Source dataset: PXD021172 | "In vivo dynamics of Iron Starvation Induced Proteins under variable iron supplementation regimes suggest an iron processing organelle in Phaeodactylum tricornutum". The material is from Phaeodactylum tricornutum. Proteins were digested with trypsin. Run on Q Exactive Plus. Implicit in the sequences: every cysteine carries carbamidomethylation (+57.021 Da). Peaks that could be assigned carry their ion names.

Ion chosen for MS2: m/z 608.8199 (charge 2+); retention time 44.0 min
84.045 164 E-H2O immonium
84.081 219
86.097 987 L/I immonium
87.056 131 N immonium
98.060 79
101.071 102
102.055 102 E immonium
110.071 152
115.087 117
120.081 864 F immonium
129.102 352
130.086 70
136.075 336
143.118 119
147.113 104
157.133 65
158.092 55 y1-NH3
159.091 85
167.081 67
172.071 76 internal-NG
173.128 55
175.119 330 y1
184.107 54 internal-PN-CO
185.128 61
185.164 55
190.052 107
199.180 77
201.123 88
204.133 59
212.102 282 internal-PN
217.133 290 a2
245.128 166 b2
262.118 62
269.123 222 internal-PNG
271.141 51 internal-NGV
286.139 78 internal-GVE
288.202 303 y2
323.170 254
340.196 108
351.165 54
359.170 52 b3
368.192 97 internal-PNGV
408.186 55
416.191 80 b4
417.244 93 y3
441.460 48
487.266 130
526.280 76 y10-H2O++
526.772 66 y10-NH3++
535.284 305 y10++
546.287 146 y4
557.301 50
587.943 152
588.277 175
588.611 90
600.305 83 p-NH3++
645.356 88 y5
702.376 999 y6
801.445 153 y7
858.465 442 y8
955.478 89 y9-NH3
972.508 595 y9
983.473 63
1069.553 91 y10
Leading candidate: FPNGVGVEELR
Confidence: 0.99
Chemical formula: C54H85N15O17
Monoisotopic mass: 1215.6248 Da
Backbone bonds with an ion: 10 of 10
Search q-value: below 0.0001
Protein: Uncharacterized protein (PTTT1_LOCUS6283, A0A8J9X0Y9)
Location: 144-154
Stretches of unproven order: none